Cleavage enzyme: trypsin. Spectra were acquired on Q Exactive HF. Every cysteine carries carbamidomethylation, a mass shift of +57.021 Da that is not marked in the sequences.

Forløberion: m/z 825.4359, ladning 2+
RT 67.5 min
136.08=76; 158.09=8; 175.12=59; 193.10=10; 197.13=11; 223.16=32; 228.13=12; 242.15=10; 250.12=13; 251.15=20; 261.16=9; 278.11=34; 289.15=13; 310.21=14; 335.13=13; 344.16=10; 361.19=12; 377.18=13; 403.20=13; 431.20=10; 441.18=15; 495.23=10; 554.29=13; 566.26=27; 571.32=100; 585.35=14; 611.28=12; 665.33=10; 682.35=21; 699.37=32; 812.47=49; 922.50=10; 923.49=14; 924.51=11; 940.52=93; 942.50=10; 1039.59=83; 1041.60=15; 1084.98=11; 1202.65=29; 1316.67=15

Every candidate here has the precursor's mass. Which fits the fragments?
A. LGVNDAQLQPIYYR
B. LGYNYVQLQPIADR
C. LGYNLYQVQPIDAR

The answer is LGYNYVQLQPIADR, option B. Count the b and y ions that match: 1 for A, 10 for B and 6 for C.

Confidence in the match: high
Fragment ions: y1 (175.12), y3 (361.19), y5 (571.32), y6 (699.37), y7 (812.47), y8 (940.52), y9 (1039.59), y10 (1202.65), y11 (1316.67), b5 (611.28), y1-NH3 (158.09), y3-NH3 (344.16), y5-NH3 (554.29), y6-NH3 (682.35), y8-H2O (922.50), y8-NH3 (923.49), b4-NH3 (431.20), internal VQ (228.13), internal QL (242.15), internal YN-CO (250.12), internal YN (278.11), internal GYN (335.13), Imm-Y (136.08)